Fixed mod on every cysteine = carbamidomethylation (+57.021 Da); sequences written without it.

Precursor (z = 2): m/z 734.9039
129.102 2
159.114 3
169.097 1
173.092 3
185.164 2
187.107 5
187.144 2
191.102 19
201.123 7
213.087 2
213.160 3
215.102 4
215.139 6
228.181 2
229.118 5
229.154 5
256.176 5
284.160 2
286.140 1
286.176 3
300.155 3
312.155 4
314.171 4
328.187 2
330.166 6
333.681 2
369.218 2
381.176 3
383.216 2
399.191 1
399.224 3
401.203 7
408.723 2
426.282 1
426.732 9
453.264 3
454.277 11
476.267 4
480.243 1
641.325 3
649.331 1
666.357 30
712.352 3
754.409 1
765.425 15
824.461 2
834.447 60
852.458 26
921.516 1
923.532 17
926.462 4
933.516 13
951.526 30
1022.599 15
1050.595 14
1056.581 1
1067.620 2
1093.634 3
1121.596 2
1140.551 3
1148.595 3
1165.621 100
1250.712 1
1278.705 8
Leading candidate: RVPTPDVSVVDLTA (99%)
Modifications: none; Explained intensity: 88%; Bond coverage: 9 of 13; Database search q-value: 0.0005; Observed mass: 1467.793 Da; Cleavage: one end was not made by the enzyme; Residues the ladder does not order: R1-V2, P3-T4, P5-D6, T13-A14
Fragment annotation: 191.102 [y2] | 256.176 [b2] | 454.277 [b4] | 666.357 [b6] | 765.425 [b7] | 383.216 [b7^2] | 852.458 [b8] | 426.732 [b8^2] | 951.526 [b9] | 476.267 [b9^2] | 1050.595 [b10] | 1165.621 [b11] | 1278.705 [b12] | 173.092 [y2-H2O] | 286.176 [y3-H2O] | 401.203 [y4-H2O] | 649.331 [b6-NH3] | 834.447 [b8-H2O] | 933.516 [b9-H2O] | 1148.595 [b11-NH3] | 228.181 [a2] | 426.282 [a4] | 824.461 [a8] | 923.532 [a9] | 1022.599 [a10] | 1250.712 [a12] | 159.114 [int VS-CO] | 169.097 [int VS-H2O] | 187.107 [int VS] | 187.144 [int LT-CO] | 201.123 [int DL-CO] | 213.087 [int PD] | 215.102 [int DV] | 215.139 [int LT] | 229.118 [int DL] | 312.155 [int PDV] | 314.171 [int VVD] | 328.187 [int VDL] | 330.166 [int DLT]

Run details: Biological source: Caenorhabditis elegans. Recorded for this sample: strain: syp-4::ha(ie29); gfp::cosa-1(meIs8); genotype: HA-tagged SYP-4, GFP-tagged COSA-1; material: meiotic nuclei from germline; time: young adult (48 hours after L1); medium: peptone-enriched nematode growth medium with E. coli OP50; treatment: bait: anti-HA antibody (SYP-4::HA); extract: anti-HA immunoprecipitation, in-gel digestion. The proteins were cleaved with chymotrypsin.